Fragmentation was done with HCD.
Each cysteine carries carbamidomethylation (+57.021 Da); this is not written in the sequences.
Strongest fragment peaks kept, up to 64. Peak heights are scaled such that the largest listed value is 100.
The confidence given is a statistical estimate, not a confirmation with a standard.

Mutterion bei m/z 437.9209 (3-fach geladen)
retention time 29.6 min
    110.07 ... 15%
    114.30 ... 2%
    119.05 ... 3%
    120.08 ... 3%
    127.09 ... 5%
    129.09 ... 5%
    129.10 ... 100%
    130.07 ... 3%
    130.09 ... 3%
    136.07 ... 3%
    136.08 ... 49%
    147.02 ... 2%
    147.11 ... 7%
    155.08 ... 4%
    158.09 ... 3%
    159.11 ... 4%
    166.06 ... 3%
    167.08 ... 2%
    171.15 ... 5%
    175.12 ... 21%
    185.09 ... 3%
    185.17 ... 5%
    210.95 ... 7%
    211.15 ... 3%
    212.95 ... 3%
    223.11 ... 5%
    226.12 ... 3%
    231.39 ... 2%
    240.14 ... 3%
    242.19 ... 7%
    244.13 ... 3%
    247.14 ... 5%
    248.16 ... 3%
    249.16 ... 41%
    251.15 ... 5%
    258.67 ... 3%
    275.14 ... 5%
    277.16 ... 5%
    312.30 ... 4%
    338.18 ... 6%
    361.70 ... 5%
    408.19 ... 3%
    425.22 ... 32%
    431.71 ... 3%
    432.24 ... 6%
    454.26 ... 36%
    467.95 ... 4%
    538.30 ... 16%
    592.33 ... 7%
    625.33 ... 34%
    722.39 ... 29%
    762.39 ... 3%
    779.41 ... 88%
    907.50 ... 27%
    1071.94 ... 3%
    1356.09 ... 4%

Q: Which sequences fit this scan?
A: KYIKGPSLSYR (0.99)

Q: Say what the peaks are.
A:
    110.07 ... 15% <none>
    114.30 ... 2% <none>
    119.05 ... 3% <none>
    120.08 ... 3% <none>
    127.09 ... 5% <internal GP-CO>
    129.09 ... 5% <none>
    129.10 ... 100% <none>
    130.07 ... 3% <none>
    130.09 ... 3% <none>
    136.07 ... 3% <none>
    136.08 ... 49% <immonium Y>
    147.02 ... 2% <none>
    147.11 ... 7% <none>
    155.08 ... 4% <internal GP>
    158.09 ... 3% <y1-NH3>
    159.11 ... 4% <none>
    166.06 ... 3% <none>
    167.08 ... 2% <internal PS-H2O>
    171.15 ... 5% <none>
    175.12 ... 21% <y1>
    185.09 ... 3% <internal PS>
    185.17 ... 5% <none>
    210.95 ... 7% <none>
    211.15 ... 3% <none>
    212.95 ... 3% <none>
    223.11 ... 5% <none>
    226.12 ... 3% <none>
    231.39 ... 2% <none>
    240.14 ... 3% <none>
    242.19 ... 7% <internal IK>
    244.13 ... 3% <none>
    247.14 ... 5% <none>
    248.16 ... 3% <none>
    249.16 ... 41% <internal YI-CO>
    251.15 ... 5% <none>
    258.67 ... 3% <b4-NH3^2>
    275.14 ... 5% <b2-NH3>
    277.16 ... 5% <internal YI>
    312.30 ... 4% <none>
    338.18 ... 6% <y2>
    361.70 ... 5% <y6^2>
    408.19 ... 3% <y3-NH3>
    425.22 ... 32% <y3>
    431.71 ... 3% <none>
    432.24 ... 6% <prec-NH3^3>
    454.26 ... 36% <y8^2>
    467.95 ... 4% <none>
    538.30 ... 16% <y4>
    592.33 ... 7% <y10^2>
    625.33 ... 34% <y5>
    722.39 ... 29% <y6>
    762.39 ... 3% <y7-NH3>
    779.41 ... 88% <y7>
    907.50 ... 27% <y8>
    1071.94 ... 3% <none>
    1356.09 ... 4% <none>

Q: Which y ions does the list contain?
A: y1, y2, y3, y4, y5, y6, y7, y8 and y10.

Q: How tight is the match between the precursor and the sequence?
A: The m/z should be 437.9188 in theory, so the error is +4.7 ppm.

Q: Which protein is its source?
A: PWWP domain-containing DNA repair factor 3A (PWWP3A, Q2TAK8), residues 682 to 692.

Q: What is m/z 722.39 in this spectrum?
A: What appears at m/z 722.39 is y6, namely the last 6 residues (PSLSYR), charge 1+.